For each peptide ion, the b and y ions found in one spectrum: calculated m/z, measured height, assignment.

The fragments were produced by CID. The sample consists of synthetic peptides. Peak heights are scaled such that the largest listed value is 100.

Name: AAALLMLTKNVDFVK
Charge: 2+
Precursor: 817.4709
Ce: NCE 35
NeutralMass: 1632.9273
mz: [246.18,327.20,393.25,425.25,440.29,457.28,475.77,508.28,514.30,532.31,563.84,571.33,597.83,607.34,621.35,654.37,684.41,694.88,710.92,721.39,744.42,746.43,781.95,785.46,849.48,913.55,950.53,1027.60,1063.61,1126.67,1194.66,1241.69,1307.74,1388.76,1420.82,1487.83]
int: [6,17,44,2,28,6,18,26,5,3,1,42,20,12,16,38,26,5,31,66,5,31,8,27,45,8,100,10,86,18,81,74,32,23,4,22]
ann: ["y(2)","b(4)","y(3)","y(7)^2","b(5)","b(9)^2","y(8)^2","y(4)","b(10)^2","y(9)^2","b(11)^2","b(6)","y(10)^2","y(5)","b(12)^2","y(11)^2","b(7)","b(13)^2","y(12)^2","y(6)","b(14)^2","y(13)^2","y(14)^2","b(8)","y(7)","b(9)","y(8)","b(10)","y(9)","b(11)","y(10)","b(12)","y(11)","b(13)","y(12)","b(14)"]

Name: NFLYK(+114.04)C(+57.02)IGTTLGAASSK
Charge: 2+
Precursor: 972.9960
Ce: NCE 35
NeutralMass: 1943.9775
mz: [321.18,375.20,392.21,446.74,463.25,503.28,520.27,538.27,555.77,583.30,633.36,656.82,704.37,713.36,734.40,741.87,777.39,780.40,785.90,812.91,835.45,842.44,856.43,892.47,899.94,915.97,940.43,1005.56,1053.52,1110.54,1165.59,1211.59,1312.64,1407.73,1425.72,1482.74,1553.78,1570.79,1624.82,1683.87,1711.85,1798.88]
int: [9,29,11,5,5,2,31,6,2,3,16,1,14,6,24,2,6,22,50,2,26,48,5,100,6,55,39,28,34,11,94,8,10,44,17,4,11,29,13,4,4,2]
ann: ["y(3)","b(3)","y(4)","y(10)^2","y(5)","y(11)^2","y(6)","b(4)","b(8)^2","y(12)^2","y(7)","b(10)^2","y(13)^2","b(11)^2","y(8)","b(12)^2","b(13)^2","b(5)","y(14)^2","b(14)^2","y(9)","y(15)^2","b(15)^2","y(10)","b(16)^2","y(16)^2","b(6)","y(11)","b(7)","b(8)","y(12)","b(9)","b(10)","y(13)","b(11)","b(12)","b(13)","y(14)","b(14)","y(15)","b(15)","b(16)"]

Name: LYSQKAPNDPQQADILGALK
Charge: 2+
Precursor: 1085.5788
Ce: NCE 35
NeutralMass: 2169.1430
mz: [388.26,492.25,501.34,614.42,620.34,621.81,691.38,729.45,788.43,800.49,839.96,902.47,903.99,920.47,928.55,947.51,955.98,1012.53,1017.50,1029.04,1153.66,1242.61,1268.68,1370.67,1382.73,1441.71,1479.78,1550.82,1556.73,1669.82,1782.90]
int: [2,2,3,7,7,1,27,3,3,3,5,2,2,2,2,7,2,3,65,1,100,1,4,3,2,1,58,21,6,2,3]
ann: ["y(4)","b(4)","y(5)","y(6)","b(5)","b(11)^2","b(6)","y(7)","b(7)","y(8)","y(16)^2","b(8)","y(17)^2","b(17)^2","y(9)","y(18)^2","b(18)^2","b(19)^2","b(9)","y(19)^2","y(11)","b(11)","y(12)","b(12)","y(13)","b(13)","y(14)","y(15)","b(14)","b(15)","b(16)"]

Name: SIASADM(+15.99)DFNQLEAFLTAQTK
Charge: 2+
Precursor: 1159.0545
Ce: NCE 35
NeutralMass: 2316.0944
mz: [359.19,376.22,430.23,447.26,545.26,548.30,661.39,682.36,692.29,807.32,808.46,813.41,879.49,886.93,944.44,954.39,979.96,1008.54,1023.48,1059.00,1068.43,1115.54,1121.62,1196.49,1249.68,1309.57,1363.72,1438.62,1509.65,1510.79,1625.82,1656.72,1769.81,1772.85,1870.85,1887.88,1941.89,1958.92]
int: [4,6,3,18,7,53,69,1,3,15,100,3,86,8,3,16,12,90,48,61,14,2,65,18,34,25,66,41,28,39,28,29,25,23,10,23,8,5]
ann: ["b(4)","y(3)","b(5)","y(4)","b(6)","y(5)","y(6)","y(12)^2","b(7)","b(8)","y(7)","y(14)^2","y(8)","y(15)^2","y(16)^2","b(9)","y(17)^2","y(9)","y(18)^2","y(19)^2","b(10)","y(20)^2","y(10)","b(11)","y(11)","b(12)","y(12)","b(13)","b(14)","y(13)","y(14)","b(15)","b(16)","y(15)","b(17)","y(16)","b(18)","y(17)"]

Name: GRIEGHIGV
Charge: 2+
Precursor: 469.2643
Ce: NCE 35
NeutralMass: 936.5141
mz: [175.11,214.13,288.19,325.67,327.21,382.21,410.72,425.25,456.26,482.27,513.28,650.34,724.40,763.42]
int: [3,1,12,87,1,81,72,1,9,5,4,100,2,4]
ann: ["y(2)","b(2)","y(3)","b(6)^2","b(3)","b(7)^2","b(8)^2","y(4)","b(4)","y(5)","b(5)","b(6)","y(7)","b(7)"]

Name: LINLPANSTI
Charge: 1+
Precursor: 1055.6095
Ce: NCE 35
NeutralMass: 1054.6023
mz: [341.22,454.30,551.36,602.31,622.39,715.40,736.44,823.47,829.44,924.51,942.53]
int: [3,5,2,100,5,15,10,17,13,20,2]
ann: ["b(3)","b(4)","b(5)","y(6)","b(6)","y(7)","b(7)","b(8)","y(8)","b(9)","y(9)"]

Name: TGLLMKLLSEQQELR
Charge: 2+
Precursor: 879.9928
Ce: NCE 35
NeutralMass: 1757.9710
mz: [272.16,288.20,385.24,417.25,516.29,545.30,622.35,644.38,673.36,687.87,744.42,757.46,800.96,802.41,829.47,870.55,889.44,957.58,1002.52,1086.62,1115.61,1214.68,1243.70,1342.74,1374.74,1471.78,1487.83,1584.87]
int: [6,7,8,4,13,9,9,8,27,13,8,45,5,28,2,47,89,11,98,9,100,5,43,3,21,6,2,6]
ann: ["b(3)","y(2)","b(4)","y(3)","b(5)","y(4)","y(10)^2","b(6)","y(5)","y(11)^2","y(12)^2","b(7)","y(13)^2","y(6)","y(14)^2","b(8)","y(7)","b(9)","y(8)","b(10)","y(9)","b(11)","y(10)","b(12)","y(11)","b(13)","y(12)","b(14)"]

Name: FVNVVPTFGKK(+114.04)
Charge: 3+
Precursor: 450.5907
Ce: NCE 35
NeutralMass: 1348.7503
mz: [247.14,261.16,297.17,347.70,361.19,389.25,396.22,460.26,495.29,545.31,552.31,559.32,593.34,601.85,656.38,694.39,757.42,791.44,890.51]
int: [80,13,15,2,20,3,100,43,9,2,67,36,39,4,2,9,5,53,6]
ann: ["b(2)","y(1)","y(4)^2","y(5)^2","b(3)","y(2)","y(6)^2","b(4)","y(8)^2","b(10)^2","y(9)^2","b(5)","y(4)","y(10)^2","b(6)","y(5)","b(7)","y(6)","y(7)"]

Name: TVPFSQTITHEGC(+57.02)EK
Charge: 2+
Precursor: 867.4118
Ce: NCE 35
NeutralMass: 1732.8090
mz: [493.21,622.25,645.29,718.83,759.31,767.35,860.36,973.44,1074.49,1241.62,1289.58,1436.65,1533.70]
int: [3,2,3,1,3,100,4,3,4,2,3,1,4]
ann: ["y(4)","y(5)","y(11)^2","y(12)^2","y(6)","y(13)^2","y(7)","y(8)","y(9)","b(11)","y(11)","y(12)","y(13)"]

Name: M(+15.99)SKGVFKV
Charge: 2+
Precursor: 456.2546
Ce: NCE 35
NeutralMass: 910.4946
mz: [235.07,246.18,246.66,333.67,339.22,363.17,382.74,393.25,397.72,420.19,492.32,519.26,549.34,666.33,677.43,764.47,794.42]
int: [6,18,1,1,6,3,3,16,64,3,2,32,20,100,7,3,10]
ann: ["b(2)","y(2)","y(4)^2","b(6)^2","y(6)^2","b(3)","y(7)^2","y(3)","b(7)^2","b(4)","y(4)","b(5)","y(5)","b(6)","y(6)","y(7)","b(7)"]

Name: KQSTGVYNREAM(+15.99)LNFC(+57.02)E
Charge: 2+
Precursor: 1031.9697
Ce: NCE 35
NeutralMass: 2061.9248
mz: [308.09,455.16,569.20,601.33,682.29,747.87,764.39,804.89,829.32,878.44,900.36,903.89,958.44,967.92,1163.58,1185.50,1234.62,1299.55,1381.65,1462.61,1494.74,1806.78]
int: [18,18,18,18,18,18,27,64,18,100,9,9,100,36,27,9,36,18,27,36,27,27]
ann: ["y(2)","y(3)","y(4)","b(6)","y(5)","b(13)^2","b(7)","b(14)^2","y(6)","b(8)","y(7)","y(15)^2","b(16)^2","y(16)^2","b(10)","y(9)","b(11)","y(10)","b(12)","y(11)","b(13)","y(15)"]

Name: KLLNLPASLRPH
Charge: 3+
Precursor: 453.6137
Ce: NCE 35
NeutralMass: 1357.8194
mz: [156.08,235.16,242.19,253.13,261.66,291.70,305.18,340.70,355.27,375.75,389.22,409.23,419.26,445.76,469.31,502.79,522.31,553.86,559.33,582.40,602.38,609.35,615.87,679.45,680.38,750.49,777.44,837.52,890.52,1004.56]
int: [6,9,4,14,4,1,27,14,4,2,100,21,5,6,13,6,28,25,31,88,11,76,39,1,44,13,61,4,2,1]
ann: ["y(1)","b(4)^2","b(2)","y(2)","y(4)^2","b(5)^2","y(5)^2","y(6)^2","b(3)","b(7)^2","y(7)^2","y(3)","b(8)^2","y(8)^2","b(4)","y(9)^2","y(4)","b(10)^2","y(10)^2","b(5)","b(11)^2","y(5)","y(11)^2","b(6)","y(6)","b(7)","y(7)","b(8)","y(8)","y(9)"]